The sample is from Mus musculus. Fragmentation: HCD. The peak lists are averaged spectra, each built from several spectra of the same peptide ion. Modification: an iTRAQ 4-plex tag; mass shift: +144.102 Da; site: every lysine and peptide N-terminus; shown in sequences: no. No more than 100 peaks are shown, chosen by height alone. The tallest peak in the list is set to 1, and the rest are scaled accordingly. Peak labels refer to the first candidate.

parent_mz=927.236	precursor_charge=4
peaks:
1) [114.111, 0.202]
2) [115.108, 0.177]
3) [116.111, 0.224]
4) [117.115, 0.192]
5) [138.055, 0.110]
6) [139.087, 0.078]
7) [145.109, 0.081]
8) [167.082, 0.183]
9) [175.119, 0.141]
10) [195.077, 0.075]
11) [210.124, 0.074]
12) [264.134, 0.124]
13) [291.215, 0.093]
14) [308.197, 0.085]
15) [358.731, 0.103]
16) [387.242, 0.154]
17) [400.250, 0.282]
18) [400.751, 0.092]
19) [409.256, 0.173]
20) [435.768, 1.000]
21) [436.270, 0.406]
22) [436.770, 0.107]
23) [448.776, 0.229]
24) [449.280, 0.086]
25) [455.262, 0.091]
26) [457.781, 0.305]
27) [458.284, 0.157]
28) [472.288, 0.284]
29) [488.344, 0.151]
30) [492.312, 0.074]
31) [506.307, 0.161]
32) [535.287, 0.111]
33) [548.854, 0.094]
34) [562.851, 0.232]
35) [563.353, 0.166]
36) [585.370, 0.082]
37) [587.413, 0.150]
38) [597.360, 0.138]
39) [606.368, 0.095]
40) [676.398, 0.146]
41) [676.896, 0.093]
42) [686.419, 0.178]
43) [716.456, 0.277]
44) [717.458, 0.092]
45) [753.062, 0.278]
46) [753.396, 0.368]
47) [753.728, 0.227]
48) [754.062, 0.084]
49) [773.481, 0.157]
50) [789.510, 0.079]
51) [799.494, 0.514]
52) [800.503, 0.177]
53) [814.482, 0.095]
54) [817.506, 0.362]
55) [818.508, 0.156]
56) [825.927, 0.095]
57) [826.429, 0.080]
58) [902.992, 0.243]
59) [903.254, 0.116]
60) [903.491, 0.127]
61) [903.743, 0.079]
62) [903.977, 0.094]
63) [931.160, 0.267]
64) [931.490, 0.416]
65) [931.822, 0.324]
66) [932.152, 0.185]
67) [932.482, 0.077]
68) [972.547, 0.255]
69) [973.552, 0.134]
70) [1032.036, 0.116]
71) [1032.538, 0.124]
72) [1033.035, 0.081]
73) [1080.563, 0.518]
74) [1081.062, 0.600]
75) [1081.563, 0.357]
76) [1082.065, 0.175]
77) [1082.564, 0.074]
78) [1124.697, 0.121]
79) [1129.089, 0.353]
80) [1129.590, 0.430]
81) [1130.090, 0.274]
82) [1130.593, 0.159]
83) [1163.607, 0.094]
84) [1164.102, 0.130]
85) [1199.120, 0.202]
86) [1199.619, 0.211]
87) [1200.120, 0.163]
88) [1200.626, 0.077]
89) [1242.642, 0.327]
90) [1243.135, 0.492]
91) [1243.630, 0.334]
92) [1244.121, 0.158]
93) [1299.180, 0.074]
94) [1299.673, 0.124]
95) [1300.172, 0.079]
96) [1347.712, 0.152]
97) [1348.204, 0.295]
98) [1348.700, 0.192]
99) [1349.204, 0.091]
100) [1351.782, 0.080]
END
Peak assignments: 1081.062 y21^2+i | 1080.563 y21^2 | 799.494 b5-18 | 1243.135 y25-98^2+i | 1129.590 y22^2+i | 753.396 y22^3+i | 817.506 b5 | 1081.563 y21^2+2i | 1129.089 y22^2 | 1243.630 y25-98^2+2i | 1242.642 y25-98^2 | 457.781 b6^2 | 1348.204 y27-98^2+i | 472.288 y4 | 400.250 b5-18^2 | 753.062 y22^3 | 716.456 b4 | 1130.090 y22^2+2i | 972.547 y9 | 562.851 b8^2 | 448.776 b6-18^2 | 753.728 y22^3+2i | 116.111 reporter | 1199.619 y24-98^2+i | 1199.120 y24-98^2 | 114.111 reporter | 1348.700 y27-98^2+2i | 117.115 reporter | 686.419 y6 | 115.108 reporter | 800.503 b5-18+i | 1082.065 y21^2+3i | 409.256 b5^2 | 563.353 b8^2+i | 1200.120 y24-98^2+2i | 506.307 b7^2 | 1130.593 y22^2+3i | 1244.121 y25-98^2+3i | 458.284 b6^2+i | 818.508 b5+i | 1347.712 y27-98^2 | 488.344 b2 | 587.413 b3 | 676.398 b11-98^2 | 175.119 y1 | 597.360 b9-18^2 | 973.552 y9+i | 1164.102 y23-98^2+i | 1299.673 y26-98^2+i | 1032.538 y20^2+i | 1124.697 b8 | 1032.036 y20^2 | 535.287 y10-18^2 | 358.731 b4^2 | 814.482 y7 | 606.368 b9^2 | 825.927 y17^2 | 903.977 y18^2 | 1163.607 y23-98^2 | 676.896 b11-98^2+i | 717.458 b4+i | 400.751 b5-18^2+i | 1349.204 y27-98^2+3i | 455.262 y4-17 | 449.280 b6-18^2+i | 308.197 int PPL | 754.062 y22^3+3i | 585.370 y5 | 145.109 cleaved tag | 1033.035 y20^2+2i | 826.429 y17^2+i | 1351.782 b11-98 | 789.510 a5 | 1300.172 y26-98^2+2i | 1200.626 y24-98^2+3i | 1299.180 y26-98^2
Sequences that fit:
1. AKVETPPLSAS(ph)PPQQRPPGPGTGDSAQTLPSLR - 98%
Modified residues: phosphorylation on S11 | Elemental formula: C152[13C]6H262N45[15N]2O53P | Protein: TSC22 domain family protein 4 (Tsc22d4, Q9EQN3) | Position in protein: 179-211 | Protein's organism: Mus musculus